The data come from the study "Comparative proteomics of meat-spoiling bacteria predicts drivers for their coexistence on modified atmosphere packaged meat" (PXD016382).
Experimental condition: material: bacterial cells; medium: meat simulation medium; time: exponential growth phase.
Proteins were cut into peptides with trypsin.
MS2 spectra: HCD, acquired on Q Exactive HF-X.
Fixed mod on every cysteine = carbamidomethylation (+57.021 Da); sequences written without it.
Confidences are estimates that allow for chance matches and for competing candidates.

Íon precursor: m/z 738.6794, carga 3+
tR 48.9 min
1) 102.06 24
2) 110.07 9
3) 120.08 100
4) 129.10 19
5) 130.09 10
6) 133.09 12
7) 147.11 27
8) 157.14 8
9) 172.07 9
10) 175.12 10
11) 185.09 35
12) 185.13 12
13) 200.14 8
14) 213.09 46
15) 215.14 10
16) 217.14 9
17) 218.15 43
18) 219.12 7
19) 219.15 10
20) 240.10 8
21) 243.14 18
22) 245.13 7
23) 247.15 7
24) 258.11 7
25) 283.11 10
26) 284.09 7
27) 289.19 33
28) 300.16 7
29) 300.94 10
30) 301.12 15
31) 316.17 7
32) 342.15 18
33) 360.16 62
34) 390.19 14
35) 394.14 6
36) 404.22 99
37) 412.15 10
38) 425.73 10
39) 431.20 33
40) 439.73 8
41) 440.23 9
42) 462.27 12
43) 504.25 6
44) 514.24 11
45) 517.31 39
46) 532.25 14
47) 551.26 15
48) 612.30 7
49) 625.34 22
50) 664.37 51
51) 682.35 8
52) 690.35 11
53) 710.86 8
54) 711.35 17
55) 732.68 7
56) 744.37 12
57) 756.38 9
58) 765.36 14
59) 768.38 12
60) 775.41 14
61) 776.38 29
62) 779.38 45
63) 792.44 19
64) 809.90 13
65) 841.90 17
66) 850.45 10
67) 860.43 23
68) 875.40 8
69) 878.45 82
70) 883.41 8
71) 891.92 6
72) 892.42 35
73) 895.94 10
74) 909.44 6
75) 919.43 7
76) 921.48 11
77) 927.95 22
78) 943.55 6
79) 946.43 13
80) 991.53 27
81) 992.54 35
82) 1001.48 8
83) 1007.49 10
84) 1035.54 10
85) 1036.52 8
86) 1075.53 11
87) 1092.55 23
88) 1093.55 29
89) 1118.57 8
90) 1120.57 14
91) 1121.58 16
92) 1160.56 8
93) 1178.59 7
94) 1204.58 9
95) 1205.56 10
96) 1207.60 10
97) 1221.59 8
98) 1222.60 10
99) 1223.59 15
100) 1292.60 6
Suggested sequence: DPFATM(ox)GN(deam)GVSLNHMYSVTR
ID confidence: fairly confident, 95%
Mods: oxidation on M6 and deamidation on N8; Molecular formula: C94H144N26O32S2; Theoretical neutral mass: 2212.9881 Da; Precursor mass error: +12.7 ppm; Backbone bonds with an ion: 13 of 19; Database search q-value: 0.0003; Observed mass: 2213.016 Da; Residues the ladder does not order: D1-P2, G7-N8, G9-V10, N13-H14, S17-T19
Fragment matches:
| m/z | ion |
|---|---|
| 110.07 | imm H |
| 120.08 | imm F |
| 175.12 | y1 |
| 185.09 | a2 |
| 213.09 | b2 |
| 316.17 | internal PFA |
| 342.15 | b3-H2O |
| 360.16 | b3 |
| 431.20 | b4 |
| 462.27 | y4 |
| 504.25 | y8²⁺ |
| 514.24 | b5-H2O |
| 532.25 | b5 |
| 625.34 | y5 |
| 682.35 | y12²⁺ |
| 732.68 | p-H2O³⁺ |
| 756.38 | y6 |
| 768.38 | y14²⁺ |
| 809.90 | y15-CH4SO²⁺ |
| 841.90 | y15²⁺ |
| 883.41 | y16-H2O²⁺ |
| 892.42 | y16²⁺ |
| 895.94 | y17-CH4SO²⁺ |
| 919.43 | y17-NH3²⁺ |
| 927.95 | y17²⁺ |
| 1001.48 | y18²⁺ |
| 1007.49 | y8 |
| 1120.57 | y9 |
| 1121.58 | y9 isotope |
| 1207.60 | y10 |